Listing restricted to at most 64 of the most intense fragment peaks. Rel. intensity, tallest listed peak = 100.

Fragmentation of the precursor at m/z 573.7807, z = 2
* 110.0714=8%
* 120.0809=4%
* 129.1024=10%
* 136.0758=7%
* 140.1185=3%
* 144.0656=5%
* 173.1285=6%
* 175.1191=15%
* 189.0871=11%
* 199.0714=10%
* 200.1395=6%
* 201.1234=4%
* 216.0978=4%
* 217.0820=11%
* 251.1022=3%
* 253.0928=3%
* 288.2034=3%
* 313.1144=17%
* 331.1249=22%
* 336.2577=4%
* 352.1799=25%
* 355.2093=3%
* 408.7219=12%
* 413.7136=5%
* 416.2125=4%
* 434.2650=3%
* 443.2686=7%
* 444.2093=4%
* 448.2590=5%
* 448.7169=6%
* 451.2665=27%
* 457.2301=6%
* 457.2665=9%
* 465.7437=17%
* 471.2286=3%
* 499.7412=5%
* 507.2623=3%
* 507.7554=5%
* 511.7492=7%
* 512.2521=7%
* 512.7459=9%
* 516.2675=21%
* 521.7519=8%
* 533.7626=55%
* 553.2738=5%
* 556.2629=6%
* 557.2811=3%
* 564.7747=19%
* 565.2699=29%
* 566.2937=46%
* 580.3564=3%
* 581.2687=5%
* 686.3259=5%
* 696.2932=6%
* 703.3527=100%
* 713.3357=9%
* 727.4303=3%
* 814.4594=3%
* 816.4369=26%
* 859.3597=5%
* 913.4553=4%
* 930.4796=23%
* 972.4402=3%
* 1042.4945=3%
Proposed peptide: DTNLHDYLR (prob. 0.99)
Molecular formula: C49H75N15O17; Precursor mass error: +0.3 ppm; Cleavages seen: 8 of 8; From protein: GTPase IMAP family member 4 (GIMAP4, Q9NUV9); Location: 161-169
Peak assignments: imm. H (110.07), imm. Y (136.08), y1 (175.12), a2 (189.09), b2-18 (199.07), int. TN (216.10), b2 (217.08), int. HD (253.09), y2 (288.20), b3-18 (313.11), b3 (331.12), y5(2+) (352.18), y6(2+) (408.72), a4 (416.21), b4 (444.21), y3 (451.27), y7-17(2+) (457.23), y7(2+) (465.74), y8-18(2+) (507.26), y8-17(2+) (507.76), y8(2+) (516.27), a5 (553.27), precursor-18(2+) (564.77), precursor-17(2+) (565.27), y4 (566.29), b5 (581.27), y5-17 (686.33), b6 (696.29), y5 (703.35), y6 (816.44), b7 (859.36), y7-17 (913.46), y7 (930.48), b8 (972.44)

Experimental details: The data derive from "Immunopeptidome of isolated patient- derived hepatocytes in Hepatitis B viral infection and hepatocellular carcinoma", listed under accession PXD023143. This sample is of Homo sapiens origin. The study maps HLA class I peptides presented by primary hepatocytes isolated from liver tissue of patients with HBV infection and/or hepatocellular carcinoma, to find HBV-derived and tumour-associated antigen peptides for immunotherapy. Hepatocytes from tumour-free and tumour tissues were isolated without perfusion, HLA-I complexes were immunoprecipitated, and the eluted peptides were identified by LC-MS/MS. Proteolytic digestion was not part of the sample preparation. Spectra were acquired by HCD fragmentation; the instrument was Orbitrap Fusion Lumos.